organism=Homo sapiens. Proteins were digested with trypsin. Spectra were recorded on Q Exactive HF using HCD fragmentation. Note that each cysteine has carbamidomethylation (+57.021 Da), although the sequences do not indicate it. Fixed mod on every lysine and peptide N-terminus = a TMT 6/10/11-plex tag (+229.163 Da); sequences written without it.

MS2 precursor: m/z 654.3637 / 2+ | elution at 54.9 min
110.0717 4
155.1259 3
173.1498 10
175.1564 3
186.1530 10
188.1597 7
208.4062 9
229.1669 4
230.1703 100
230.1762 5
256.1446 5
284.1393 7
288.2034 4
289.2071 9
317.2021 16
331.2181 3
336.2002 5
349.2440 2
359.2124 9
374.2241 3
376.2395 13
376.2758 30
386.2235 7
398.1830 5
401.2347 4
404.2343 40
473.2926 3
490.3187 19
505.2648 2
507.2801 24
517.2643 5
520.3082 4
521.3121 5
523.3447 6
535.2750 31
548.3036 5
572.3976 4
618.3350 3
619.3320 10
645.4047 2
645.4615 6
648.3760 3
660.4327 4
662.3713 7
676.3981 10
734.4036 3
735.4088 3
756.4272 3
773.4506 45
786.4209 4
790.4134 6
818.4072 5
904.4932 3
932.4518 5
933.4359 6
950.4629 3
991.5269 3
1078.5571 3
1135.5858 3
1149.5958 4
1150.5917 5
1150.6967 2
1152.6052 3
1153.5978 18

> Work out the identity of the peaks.
cleaved tag 230.1703, internal PW-CO 256.1446, internal PW 284.1393, a1 289.2071, b1 317.2021, a2 376.2395, y1 376.2758, b2-H2O 386.2235, internal PWN 398.1830, b2 404.2343, y2-NH3 473.2926, y2 490.3187, a3 507.2801, b3-H2O 517.2643, b3 535.2750, y3 676.3981, y4-NH3 756.4272, y4 773.4506, a5 790.4134, b5 818.4072, y5 904.4932, b6 932.4518, y6 991.5269

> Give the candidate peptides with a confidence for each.
* SSMPWNK - 99%

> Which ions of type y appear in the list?
y1, y2, y3, y4, y5 and y6.